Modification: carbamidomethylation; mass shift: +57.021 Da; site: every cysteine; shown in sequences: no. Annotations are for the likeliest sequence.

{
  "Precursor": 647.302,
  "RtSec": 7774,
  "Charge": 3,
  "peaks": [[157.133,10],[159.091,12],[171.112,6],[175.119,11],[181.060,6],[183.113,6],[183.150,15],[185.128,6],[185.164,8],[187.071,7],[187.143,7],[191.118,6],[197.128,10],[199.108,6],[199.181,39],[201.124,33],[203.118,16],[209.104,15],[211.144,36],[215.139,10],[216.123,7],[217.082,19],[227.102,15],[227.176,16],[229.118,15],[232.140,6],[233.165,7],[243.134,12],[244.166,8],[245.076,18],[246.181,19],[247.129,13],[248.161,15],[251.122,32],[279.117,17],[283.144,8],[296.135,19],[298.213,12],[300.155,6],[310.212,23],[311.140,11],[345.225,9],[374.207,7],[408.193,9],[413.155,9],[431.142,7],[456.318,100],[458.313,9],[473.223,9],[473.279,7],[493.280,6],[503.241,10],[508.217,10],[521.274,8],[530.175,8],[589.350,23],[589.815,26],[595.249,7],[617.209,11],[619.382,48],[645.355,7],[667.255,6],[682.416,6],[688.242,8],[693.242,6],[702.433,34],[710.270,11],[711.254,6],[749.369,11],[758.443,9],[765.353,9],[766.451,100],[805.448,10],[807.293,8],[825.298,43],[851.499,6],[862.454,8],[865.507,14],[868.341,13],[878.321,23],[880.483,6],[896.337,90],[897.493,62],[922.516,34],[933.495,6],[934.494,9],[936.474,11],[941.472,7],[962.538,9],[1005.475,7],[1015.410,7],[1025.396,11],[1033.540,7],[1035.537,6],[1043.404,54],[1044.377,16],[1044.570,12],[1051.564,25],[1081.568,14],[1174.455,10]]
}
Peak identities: y2 (246.18), y4 (456.32), y5 (619.38), y6 (766.45), y7 (897.49), y8 (1044.57), b2 (209.10), b3 (296.14), b5 (508.22), b6 (595.25), b7 (710.27), b8 (825.30), b8 2+ (413.16), b9 (896.34), b10 (1043.40), b11 (1174.46), y13-H2O 2+ (765.35), b8-H2O (807.29), b9-H2O (878.32), b10-H2O (1025.40), a9 (868.34), a10 (1015.41), int(PL-CO) (183.15), int(DA) (187.07), int(PL) (211.14), int(FM-CO) (251.12), int(FM) (279.12), int(FY-CO) (283.14), int(PLV) (310.21), int(FY) (311.14), int(YPL) (374.21), int(FYP) (408.19), int(YPLV) (473.28), int(FYPL) (521.27), int(PDSDD) (530.18)
Ranked matches: {"AHSPDSDDAFMFYPLVK": "99%"}
Elemental formula: C89H126N20O27S; Monoisotopic mass: 1938.8822 Da; Backbone bonds with an ion: 12 of 16; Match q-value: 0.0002; Measured neutral mass: 1938.884 Da; Peptide ends: one end was not made by the enzyme; Residues whose order the peaks leave open: A1-H2, P4-D5, P14-L15, V16-K17

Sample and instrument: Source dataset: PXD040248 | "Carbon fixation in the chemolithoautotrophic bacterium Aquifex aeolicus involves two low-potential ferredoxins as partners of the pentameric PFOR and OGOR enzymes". Species sampled: Aquifex aeolicus. Recorded for this sample: strain: VF5; material: cells; medium: SME mineral medium with thiosulfate under H2/CO2; time: late exponential phase; extract: total protein extract (5% SDS), S-Trap digestion. The protein sample was treated with trypsin for digestion. Instrument: Q Exactive (fragmentation by HCD).